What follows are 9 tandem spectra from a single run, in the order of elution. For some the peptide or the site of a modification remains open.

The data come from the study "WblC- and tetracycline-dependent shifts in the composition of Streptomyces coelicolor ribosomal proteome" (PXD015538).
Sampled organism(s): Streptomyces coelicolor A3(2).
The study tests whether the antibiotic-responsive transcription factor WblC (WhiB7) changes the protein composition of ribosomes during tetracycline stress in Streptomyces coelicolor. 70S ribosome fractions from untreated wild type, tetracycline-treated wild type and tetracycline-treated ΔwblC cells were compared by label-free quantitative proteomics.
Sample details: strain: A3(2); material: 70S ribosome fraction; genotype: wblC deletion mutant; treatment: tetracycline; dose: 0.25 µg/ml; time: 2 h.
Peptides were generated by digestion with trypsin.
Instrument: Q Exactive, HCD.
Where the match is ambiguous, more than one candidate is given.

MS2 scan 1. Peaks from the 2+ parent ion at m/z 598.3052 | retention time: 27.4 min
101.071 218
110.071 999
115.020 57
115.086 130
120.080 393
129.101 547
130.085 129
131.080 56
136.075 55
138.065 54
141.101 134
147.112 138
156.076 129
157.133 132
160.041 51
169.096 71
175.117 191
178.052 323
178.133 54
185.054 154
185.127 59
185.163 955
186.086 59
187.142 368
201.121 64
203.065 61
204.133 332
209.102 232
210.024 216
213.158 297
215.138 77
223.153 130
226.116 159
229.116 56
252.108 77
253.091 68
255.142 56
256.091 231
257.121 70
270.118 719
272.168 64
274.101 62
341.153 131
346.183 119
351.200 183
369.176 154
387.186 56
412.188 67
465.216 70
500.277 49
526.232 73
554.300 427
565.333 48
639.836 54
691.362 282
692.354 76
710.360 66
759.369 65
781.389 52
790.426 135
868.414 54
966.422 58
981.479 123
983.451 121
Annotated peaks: 110.071 = immonium H | 185.163 = a2+ | 270.118 = y2+ | 213.158 = b2+ | 256.091 = internal DSA-H2O | 341.153 = y3+ | 983.451 = y10+ | 252.108 = y2-H2O+ | 526.232 = y5+ | 257.121 = internal ANA | 253.091 = y2-NH3+ | 412.188 = y4+ | 710.360 = y7+ | 274.101 = internal DSA | 966.422 = y10-NH3+ | 387.186 = internal LDSA | 868.414 = y9+ | 781.389 = y8+
Possible peptides:
  VLDSAIANAAHN (confidence 0.99)
Chemical formula: C50H82N16O18
Backbone bonds with an ion: 8 of 11
Protein: Large ribosomal subunit protein uL22 (rplV, Q9L0D5)
Measured neutral mass: 1194.596 Da
Stretches of unproven order: V1-L2, I6-A7, H11-N12

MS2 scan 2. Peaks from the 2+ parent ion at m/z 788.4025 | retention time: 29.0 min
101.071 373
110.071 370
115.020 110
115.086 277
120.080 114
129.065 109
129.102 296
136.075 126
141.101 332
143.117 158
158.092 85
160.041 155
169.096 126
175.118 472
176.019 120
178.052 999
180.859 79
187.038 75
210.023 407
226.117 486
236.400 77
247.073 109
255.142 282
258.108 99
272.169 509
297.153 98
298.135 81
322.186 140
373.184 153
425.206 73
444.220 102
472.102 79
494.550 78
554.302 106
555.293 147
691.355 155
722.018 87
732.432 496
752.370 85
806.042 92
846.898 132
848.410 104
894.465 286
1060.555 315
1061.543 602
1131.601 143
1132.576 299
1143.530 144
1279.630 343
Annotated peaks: -
Possible peptides: none found
Measured neutral mass: 1574.790 Da

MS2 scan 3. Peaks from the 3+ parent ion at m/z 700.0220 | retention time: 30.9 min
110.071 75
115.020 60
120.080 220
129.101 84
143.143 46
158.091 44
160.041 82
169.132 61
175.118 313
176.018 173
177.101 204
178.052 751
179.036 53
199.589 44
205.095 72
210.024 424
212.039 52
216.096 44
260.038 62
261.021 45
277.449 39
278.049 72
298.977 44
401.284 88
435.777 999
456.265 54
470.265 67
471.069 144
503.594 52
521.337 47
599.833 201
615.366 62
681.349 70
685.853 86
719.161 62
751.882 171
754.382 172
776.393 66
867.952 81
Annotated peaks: 175.118 = y1+ | 120.080 = immonium F | 177.101 = a2+ | 599.833 = y11++ | 754.382 = y14++ | 685.853 = y13++ | 867.952 = y17++ | 110.071 = immonium H | 205.095 = b2+ | 470.265 = y4-NH3+ | 216.096 = internal ASG | 158.091 = y1-NH3+
Possible peptides:
  GFASGAVHGDLGQGAREQALR at M+1 (confidence 0.90)
Chemical formula: C88H141N31O29
Backbone bonds with an ion: 6 of 20
Protein: RNA helicase (SCO5166, Q9FBJ2)
Measured neutral mass: 2097.044 Da (M+1 peak)
Stretches of unproven order: G1-F2, A3-S4, G5-V7, G9-D10, L11-L20

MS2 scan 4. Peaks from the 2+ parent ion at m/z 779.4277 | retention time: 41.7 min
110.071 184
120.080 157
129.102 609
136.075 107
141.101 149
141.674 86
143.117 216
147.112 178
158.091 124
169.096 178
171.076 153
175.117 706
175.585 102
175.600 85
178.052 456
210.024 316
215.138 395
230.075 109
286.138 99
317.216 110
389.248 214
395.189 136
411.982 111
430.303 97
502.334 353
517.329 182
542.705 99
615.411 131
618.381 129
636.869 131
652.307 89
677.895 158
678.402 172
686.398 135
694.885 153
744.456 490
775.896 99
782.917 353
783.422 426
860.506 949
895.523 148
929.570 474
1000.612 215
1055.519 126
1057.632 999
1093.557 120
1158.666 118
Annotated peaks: 1057.632 = y9+ | 175.117 = y1+ | 744.456 = y6+ | 929.570 = y7+ | 502.334 = y4+ | 143.117 = a2+ | 1000.612 = y8+ | 389.248 = y3+ | 615.411 = y5+ | 636.869 = y11++ | 158.091 = y1-NH3+ | 1158.666 = y10+ | 286.138 = b3+
Possible peptides:
  VADNTGAK(+57.02)EILTIR (confidence 0.75)
Measured neutral mass: 1556.841 Da

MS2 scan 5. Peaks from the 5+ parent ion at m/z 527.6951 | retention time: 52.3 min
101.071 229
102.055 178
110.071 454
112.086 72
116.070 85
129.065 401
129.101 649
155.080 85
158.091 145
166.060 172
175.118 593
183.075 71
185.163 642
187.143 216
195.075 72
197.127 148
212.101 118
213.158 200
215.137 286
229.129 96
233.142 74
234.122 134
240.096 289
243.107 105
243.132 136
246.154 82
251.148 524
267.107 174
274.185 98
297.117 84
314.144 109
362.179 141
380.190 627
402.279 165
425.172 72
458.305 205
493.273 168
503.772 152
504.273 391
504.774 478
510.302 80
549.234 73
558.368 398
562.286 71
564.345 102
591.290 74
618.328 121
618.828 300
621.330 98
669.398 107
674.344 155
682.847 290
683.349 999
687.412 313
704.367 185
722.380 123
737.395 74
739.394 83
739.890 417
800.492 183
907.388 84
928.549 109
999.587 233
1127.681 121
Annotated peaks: 380.190 = b3+ | 175.118 = y1+ | 251.148 = b2+ | 110.071 = immonium H | 558.368 = y5+ | 687.412 = y6+ | 999.587 = y9+ | 101.071 = immonium Q | 704.367 = b6-H2O+ | 800.492 = y7+ | 102.055 = immonium E | 493.273 = b4+ | 402.279 = y3+ | 158.091 = y1-NH3+ | 362.179 = b3-H2O+ | 722.380 = b6+ | 1127.681 = y10+ | 928.549 = y8+ | 314.144 = internal QAN | 669.398 = y6-H2O+ | 564.345 = y10++ | 621.330 = b5+ | 274.185 = y2+ | 112.086 = immonium R-NH3
Possible peptides:
  IHEIQTIEQANQVKAQLEGVKVR at M+3 (confidence 0.85)
  IHEIQTIEQAN(+0.98)QVKAQLEGVKVR at M+2 (confidence 0.05)
Chemical formula: C114H195N35O36
Backbone bonds with an ion: 14 of 22
Protein: Large ribosomal subunit protein bL9 (rplI, Q9X8U5)
Measured neutral mass: 2633.439 Da (M+3 peak)
Stretches of unproven order: I1-H2, I7-V13, G19-V20

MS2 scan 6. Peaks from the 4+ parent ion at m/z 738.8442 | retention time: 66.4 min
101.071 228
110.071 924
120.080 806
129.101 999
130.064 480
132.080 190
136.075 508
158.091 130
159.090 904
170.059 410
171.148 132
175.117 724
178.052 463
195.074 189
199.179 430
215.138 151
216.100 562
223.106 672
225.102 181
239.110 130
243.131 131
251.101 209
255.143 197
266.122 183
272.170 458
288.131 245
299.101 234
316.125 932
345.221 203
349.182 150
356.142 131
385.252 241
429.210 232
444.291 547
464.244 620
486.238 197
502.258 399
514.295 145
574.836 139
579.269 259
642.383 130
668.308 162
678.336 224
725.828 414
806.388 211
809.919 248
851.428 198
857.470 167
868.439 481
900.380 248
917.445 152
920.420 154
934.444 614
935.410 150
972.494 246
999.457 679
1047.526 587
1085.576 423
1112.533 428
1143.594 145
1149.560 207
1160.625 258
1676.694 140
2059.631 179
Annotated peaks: 110.071 = immonium H | 159.090 = immonium W | 175.117 = y1+ | 999.457 = b9+ | 136.075 = immonium Y | 868.439 = y7+ | 272.170 = y2+ | 1112.533 = b10+ | 725.828 = y13++ | 900.380 = b8+ | 385.252 = y3+ | 101.071 = immonium Q | 1149.560 = y10+ | 851.428 = y7-NH3+ | 255.143 = y2-NH3+ | 486.238 = b4+ | 668.308 = y12++ | 920.420 = y16++ | 514.295 = y4+ | 356.142 = internal PEE | 158.091 = y1-NH3+
Possible peptides:
  WGLEHGYGVLIEM(+15.99)DADGSHQPEELPR at M+1 (confidence 0.90)
Chemical formula: C129H191N35O43S
Backbone bonds with an ion: 12 of 25
Protein: Glycosyl transferase (SCO1423, Q9RKY2)
Measured neutral mass: 2951.348 Da (M+1 peak)
Stretches of unproven order: W1-E4, H5-G8, I11-M13, A15-D16, G17-H19, Q20-E22

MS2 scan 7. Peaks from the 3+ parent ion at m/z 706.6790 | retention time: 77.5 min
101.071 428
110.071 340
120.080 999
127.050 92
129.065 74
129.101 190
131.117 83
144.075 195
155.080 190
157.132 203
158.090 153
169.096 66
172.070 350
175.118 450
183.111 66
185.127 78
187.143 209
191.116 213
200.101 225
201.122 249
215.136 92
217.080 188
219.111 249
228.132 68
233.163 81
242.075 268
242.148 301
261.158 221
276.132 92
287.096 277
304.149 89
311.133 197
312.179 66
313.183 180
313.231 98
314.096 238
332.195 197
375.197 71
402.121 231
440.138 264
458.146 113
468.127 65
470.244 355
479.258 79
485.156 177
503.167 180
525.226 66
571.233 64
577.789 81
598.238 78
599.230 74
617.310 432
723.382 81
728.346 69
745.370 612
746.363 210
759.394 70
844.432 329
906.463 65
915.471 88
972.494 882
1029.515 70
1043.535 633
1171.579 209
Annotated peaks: 120.080 = immonium F | 972.494 = y9+ | 1043.535 = y10+ | 745.370 = y6+ | 175.118 = y1+ | 617.310 = y5+ | 101.071 = immonium Q | 470.244 = y4+ | 172.070 = b2+ | 110.071 = immonium H | 844.432 = y7+ | 242.148 = internal LQ | 287.096 = b3+ | 219.111 = internal FA | 402.121 = b4+ | 200.101 = internal QA | 261.158 = internal LF | 191.116 = internal FA-CO | 1171.579 = y11+ | 187.143 = internal TL-CO | 157.132 = internal AL-CO | 332.195 = internal LFA | 144.075 = a2+ | 217.080 = internal DT | 313.183 = internal ALQ | 503.167 = b5+ | 485.156 = b5-H2O+ | 158.090 = y1-NH3+ | 215.136 = internal TL | 276.132 = internal QF | 915.471 = y8+ | 233.163 = internal LF-CO | 577.789 = y11-NH3++ | 185.127 = internal AL | 598.238 = b6-H2O+ | 129.065 = internal AG | 375.197 = internal VQF | 728.346 = y6-NH3+ | 228.132 = internal VQ | 312.179 = y2+
Possible peptides:
  (+57.02)-GGDDTLFALQAGAVQFGTHR (confidence 0.75)
Measured neutral mass: 2117.015 Da

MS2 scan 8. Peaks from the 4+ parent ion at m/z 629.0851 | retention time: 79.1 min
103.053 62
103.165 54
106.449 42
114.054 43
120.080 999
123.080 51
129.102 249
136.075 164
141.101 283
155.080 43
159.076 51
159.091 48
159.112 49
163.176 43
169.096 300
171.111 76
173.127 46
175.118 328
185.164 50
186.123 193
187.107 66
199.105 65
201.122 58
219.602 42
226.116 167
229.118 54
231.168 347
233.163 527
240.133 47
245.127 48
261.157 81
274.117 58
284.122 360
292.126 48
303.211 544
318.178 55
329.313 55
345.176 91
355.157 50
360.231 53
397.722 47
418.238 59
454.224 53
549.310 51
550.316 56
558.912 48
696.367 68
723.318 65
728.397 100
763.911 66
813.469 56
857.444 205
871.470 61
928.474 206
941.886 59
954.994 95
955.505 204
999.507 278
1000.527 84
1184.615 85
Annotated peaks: 120.080 = immonium F | 303.211 = y2+ | 233.163 = a2+ | 284.122 = internal PAD | 175.118 = y1+ | 169.096 = internal PA | 141.101 = internal PA-CO | 999.507 = y10+ | 928.474 = y9+ | 857.444 = y8+ | 728.397 = y14++ | 954.994 = y19++ | 345.176 = internal GSVT | 1184.615 = y11+ | 261.157 = b2+ | 171.111 = internal VA | 187.107 = internal SV | 763.911 = y15++ | 199.105 = internal TP | 418.238 = y3+ | 201.122 = internal VT | 274.117 = internal FGS-H2O | 318.178 = b3+ | 229.118 = internal EV | 454.224 = internal PADVA | 159.076 = internal AS | 159.112 = internal SV-CO | 292.126 = internal FGS | 173.127 = internal VT-CO | 155.080 = internal GP
Possible peptides:
  LFGSVTPADVASAIK(+57.02)AAGGPEVDKR (confidence 0.70)
Measured neutral mass: 2512.311 Da

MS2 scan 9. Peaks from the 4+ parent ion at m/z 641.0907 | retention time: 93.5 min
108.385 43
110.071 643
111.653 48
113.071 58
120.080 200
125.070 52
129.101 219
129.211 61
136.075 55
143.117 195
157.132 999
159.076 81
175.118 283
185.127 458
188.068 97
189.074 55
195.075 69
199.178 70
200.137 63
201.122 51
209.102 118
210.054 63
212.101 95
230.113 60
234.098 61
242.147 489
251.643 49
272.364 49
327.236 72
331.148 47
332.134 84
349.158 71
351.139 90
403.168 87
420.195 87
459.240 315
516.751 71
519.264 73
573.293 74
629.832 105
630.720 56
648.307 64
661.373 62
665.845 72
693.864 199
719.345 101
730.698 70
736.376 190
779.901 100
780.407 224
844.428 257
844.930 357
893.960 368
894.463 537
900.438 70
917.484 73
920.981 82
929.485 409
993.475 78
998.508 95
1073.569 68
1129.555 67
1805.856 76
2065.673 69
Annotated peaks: 157.132 = a2+ | 110.071 = immonium H | 894.463 = y17++ iso1 | 242.147 = b3+ | 185.127 = b2+ | 929.485 = y18++ | 893.960 = y17++ | 844.930 = y16++ iso1 | 459.240 = y8++ | 175.118 = y1+ | 844.428 = y16++ | 780.407 = y15++ iso1 | 693.864 = y13++ | 209.102 = internal HA | 629.832 = y11++ | 779.901 = y15++ | 212.101 = internal PN | 420.195 = internal PNHA | 920.981 = y18-NH3++ | 159.076 = internal TG | 573.293 = y10++ | 519.264 = internal PNHAV | 917.484 = y8+ | 516.751 = y9++ | 349.158 = internal PNH | 900.438 = y8-NH3+ | 1073.569 = b11+ | 648.307 = internal PNHAVE | 230.113 = internal ATG
Possible peptides:
  ALGLPNHAVEATGALLDALREGSER at M+1 (confidence 0.99)
Chemical formula: C109H182N34O37
Backbone bonds with an ion: 13 of 24
Protein: DAGKc domain-containing protein (SCO5241, Q9F3M0)
Measured neutral mass: 2560.334 Da (M+1 peak)
Stretches of unproven order: A1-L2, L4-H7, G13-A14, A18-E24